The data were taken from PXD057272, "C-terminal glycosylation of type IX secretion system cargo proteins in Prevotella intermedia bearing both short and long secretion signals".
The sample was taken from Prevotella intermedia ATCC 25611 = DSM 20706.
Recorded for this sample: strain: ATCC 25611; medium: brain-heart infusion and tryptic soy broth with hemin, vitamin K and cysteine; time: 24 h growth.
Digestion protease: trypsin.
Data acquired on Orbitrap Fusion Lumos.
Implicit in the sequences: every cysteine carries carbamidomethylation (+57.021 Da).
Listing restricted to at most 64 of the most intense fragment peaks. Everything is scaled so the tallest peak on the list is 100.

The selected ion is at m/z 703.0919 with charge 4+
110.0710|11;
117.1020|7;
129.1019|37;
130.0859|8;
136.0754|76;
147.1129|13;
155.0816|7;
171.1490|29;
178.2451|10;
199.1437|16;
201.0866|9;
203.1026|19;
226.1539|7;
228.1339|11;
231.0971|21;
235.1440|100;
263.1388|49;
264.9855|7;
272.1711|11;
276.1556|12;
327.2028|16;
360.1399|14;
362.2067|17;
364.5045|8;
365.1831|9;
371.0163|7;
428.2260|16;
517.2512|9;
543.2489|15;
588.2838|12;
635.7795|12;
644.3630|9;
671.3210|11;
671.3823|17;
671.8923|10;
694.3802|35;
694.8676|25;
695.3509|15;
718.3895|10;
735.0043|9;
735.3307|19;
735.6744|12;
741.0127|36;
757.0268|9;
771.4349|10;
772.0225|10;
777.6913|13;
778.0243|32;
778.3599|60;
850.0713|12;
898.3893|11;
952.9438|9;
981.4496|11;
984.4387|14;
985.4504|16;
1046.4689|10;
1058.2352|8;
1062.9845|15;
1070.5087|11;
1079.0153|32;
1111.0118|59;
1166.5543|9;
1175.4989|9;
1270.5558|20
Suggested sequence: YVVVQPGVVEGM[Oxidation]KHPDTGEDLN[Deamidated]GSHK
Estimated probability: 80%
Runners-up: YVVVQPGVVEGMKH[Oxidation]PDTGEDLN[Deamidated]GSHK (5%); YVVVQP[Oxidation]GVVEGMKHPDTGEDLN[Deamidated]GSHK (5%)
These differ only in where the modification sits.
Protein match: DNA-directed RNA polymerase subunit beta' (rpoC, A0A2G9IHY2)
Location: 140-165
Precursor neutral mass: 2808.338 Da
Annotated peaks for the leading candidate: 110.0710 [Imm-H], 129.1019 [y1-H2O], 130.0859 [y1-NH3], 136.0754 [Imm-Y], 147.1129 [y1], 235.1440 [a2], 263.1388 [b2], 327.2028 [internal-VVQ], 362.2067 [b3], 428.2260 [y4], 543.2489 [y5], 635.7795 [y12++], 741.0127 [y21+++], 984.4387 [y18++], 1079.0153 [y21-CH4SO++], 1111.0118 [y21++], 1270.5558 [y12]